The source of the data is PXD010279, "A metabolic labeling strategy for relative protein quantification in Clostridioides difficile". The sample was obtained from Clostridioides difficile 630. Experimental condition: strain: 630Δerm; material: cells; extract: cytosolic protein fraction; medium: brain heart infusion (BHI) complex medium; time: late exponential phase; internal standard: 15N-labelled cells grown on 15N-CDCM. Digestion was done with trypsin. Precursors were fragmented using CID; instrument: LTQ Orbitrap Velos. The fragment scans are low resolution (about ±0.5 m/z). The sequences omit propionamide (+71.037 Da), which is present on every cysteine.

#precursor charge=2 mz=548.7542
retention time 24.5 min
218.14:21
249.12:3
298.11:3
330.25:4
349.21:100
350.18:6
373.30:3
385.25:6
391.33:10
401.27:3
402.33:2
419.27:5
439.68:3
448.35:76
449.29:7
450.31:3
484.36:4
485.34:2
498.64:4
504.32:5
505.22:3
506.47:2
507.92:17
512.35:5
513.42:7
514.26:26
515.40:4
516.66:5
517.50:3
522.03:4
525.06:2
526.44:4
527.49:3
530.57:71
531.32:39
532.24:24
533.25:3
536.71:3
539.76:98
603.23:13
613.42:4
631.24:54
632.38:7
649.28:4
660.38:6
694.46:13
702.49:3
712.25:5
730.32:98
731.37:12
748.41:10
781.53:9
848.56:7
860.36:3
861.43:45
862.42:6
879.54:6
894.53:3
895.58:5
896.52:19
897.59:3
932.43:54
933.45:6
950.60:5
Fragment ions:
218.14 → y2+
349.21 → y3+
448.35 → y4+
694.46 → y6+
781.53 → y7+
391.33 → y7++
896.52 → y8+
484.36 → y9++
649.28 → b6+
748.41 → b7+
298.11 → b3-H2O+
385.25 → b4-H2O+
631.24 → b6-H2O+
730.32 → b7-H2O+
861.43 → b8-H2O+
932.43 → b9-H2O+
539.76 → precursor-H2O++
350.18 → y3+ isotope
449.29 → y4+ isotope
632.38 → b6-H2O+ isotope
731.37 → b7-H2O+ isotope
862.42 → b8-H2O+ isotope
897.59 → y8+ isotope
933.45 → b9-H2O+ isotope
Proposed sequence: EADSM(ox)VVMAK, very strong, 99%
Mods: oxidation on M5; Share of listed intensity explained: 67%; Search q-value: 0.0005; Protein match: Proline--tRNA ligase 2 (proS2, Q18CD7); Order taken from the database: M5-V6, A9-K10